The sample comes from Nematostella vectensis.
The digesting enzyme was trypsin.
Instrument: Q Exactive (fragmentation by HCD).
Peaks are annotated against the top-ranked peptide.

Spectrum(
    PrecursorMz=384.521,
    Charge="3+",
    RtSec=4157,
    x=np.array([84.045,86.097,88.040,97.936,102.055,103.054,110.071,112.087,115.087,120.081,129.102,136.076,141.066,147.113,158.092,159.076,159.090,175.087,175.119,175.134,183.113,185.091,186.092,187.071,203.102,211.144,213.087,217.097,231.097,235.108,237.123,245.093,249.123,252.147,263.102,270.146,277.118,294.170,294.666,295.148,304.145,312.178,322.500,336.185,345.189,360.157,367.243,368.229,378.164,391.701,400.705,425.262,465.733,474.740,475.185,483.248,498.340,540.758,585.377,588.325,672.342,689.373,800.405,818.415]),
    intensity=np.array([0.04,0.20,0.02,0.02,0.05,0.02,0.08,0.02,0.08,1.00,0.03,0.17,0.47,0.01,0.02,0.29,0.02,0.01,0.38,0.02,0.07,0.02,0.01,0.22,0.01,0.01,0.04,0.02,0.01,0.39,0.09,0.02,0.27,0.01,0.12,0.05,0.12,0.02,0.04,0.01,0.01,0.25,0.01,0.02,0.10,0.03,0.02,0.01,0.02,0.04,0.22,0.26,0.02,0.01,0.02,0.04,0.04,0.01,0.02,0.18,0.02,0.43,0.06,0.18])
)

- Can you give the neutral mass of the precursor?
  First m/z − 1.00728, then × 3: 1150.541 Da.

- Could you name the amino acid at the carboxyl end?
  Arginine, symbol R.

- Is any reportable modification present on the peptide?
  No modifications to list.

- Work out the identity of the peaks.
  175.119 y1, 312.178 y2, 425.262 y3, 588.325 y4, 294.666 y4^2, 689.373 y5, 345.189 y5^2, 818.415 y6, 483.248 y7^2, 322.500 y7^3, 540.758 y8^2, 187.071 b2, 158.092 y1-NH3, 294.170 y2-H2O, 295.148 y2-NH3, 672.342 y5-NH3, 336.185 y5-H2O^2, 800.405 y6-H2O, 400.705 y6-H2O^2, 159.076 a2, 203.102 int. ET-CO, 213.087 int. ET-H2O, 231.097 int. ET, 235.108 int. DF-CO, 249.123 int. FE-CO, 263.102 int. DF, 277.118 int. FE, 360.157 int. FET-H2O, 378.164 int. FET, 84.045 immonium E-H2O, 86.097 immonium L/I, 88.040 immonium D, 102.055 immonium E, 110.071 immonium H, 112.087 immonium R-NH3, 120.081 immonium F, 136.076 immonium Y

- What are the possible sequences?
  ADFETYLHR
Confidence: 0.99